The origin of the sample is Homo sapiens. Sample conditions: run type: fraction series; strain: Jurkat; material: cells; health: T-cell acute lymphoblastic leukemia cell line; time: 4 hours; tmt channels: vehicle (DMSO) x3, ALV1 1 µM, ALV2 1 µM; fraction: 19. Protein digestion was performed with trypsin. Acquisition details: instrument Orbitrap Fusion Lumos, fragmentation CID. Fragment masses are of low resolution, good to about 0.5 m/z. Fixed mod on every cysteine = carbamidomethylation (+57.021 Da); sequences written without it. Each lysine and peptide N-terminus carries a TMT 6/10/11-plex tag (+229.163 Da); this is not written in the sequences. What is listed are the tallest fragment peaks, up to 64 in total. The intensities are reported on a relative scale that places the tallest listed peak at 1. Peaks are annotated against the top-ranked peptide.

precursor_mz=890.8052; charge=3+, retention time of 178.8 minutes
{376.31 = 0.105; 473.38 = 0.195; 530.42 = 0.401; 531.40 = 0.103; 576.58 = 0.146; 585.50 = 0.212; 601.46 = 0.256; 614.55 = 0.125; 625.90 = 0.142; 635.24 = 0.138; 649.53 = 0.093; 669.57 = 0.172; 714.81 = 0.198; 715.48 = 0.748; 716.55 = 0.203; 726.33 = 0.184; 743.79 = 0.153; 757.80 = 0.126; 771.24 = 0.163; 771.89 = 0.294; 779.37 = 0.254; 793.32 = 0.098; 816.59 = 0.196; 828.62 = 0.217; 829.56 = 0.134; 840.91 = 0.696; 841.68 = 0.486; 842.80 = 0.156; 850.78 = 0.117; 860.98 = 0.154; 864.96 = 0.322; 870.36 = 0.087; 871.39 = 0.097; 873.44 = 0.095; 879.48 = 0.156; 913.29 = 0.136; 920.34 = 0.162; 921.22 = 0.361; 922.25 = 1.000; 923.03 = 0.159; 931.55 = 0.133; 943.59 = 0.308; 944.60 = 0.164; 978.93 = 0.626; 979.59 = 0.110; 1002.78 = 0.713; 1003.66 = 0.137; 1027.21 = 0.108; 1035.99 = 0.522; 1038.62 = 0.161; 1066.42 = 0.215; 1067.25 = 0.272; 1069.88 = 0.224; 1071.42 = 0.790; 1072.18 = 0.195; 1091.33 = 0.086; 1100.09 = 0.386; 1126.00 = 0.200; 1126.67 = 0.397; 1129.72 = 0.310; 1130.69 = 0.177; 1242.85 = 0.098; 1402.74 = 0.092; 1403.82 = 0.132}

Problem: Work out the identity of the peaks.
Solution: 376.31 y1; 473.38 y2; 530.42 y3; 531.40 y3 isotope; 585.50 b9^2; 601.46 y4; 614.55 b4; 625.90 b10-H2O^2; 635.24 b10^2; 715.48 y5; 716.55 y5 isotope; 816.59 b6; 828.62 y6; 829.56 y6 isotope; 922.25 b14^2; 931.55 b7; 943.59 y7; 944.60 y7 isotope; 978.93 b15^2; 1035.99 b16^2; 1071.42 b17^2; 1129.72 y8; 1130.69 y8 isotope; 1242.85 y9; 1402.74 y10

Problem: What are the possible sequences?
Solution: LLSASDDHTVCLWDINAGPK, probability 0.99

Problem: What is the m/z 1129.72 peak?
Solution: You are looking at y8 at m/z 1129.72, which corresponds to the last 8 residues (WDINAGPK), charge 1+.

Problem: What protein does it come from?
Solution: Histone-binding protein RBBP7 (RBBP7, Q16576), residues 192 to 211.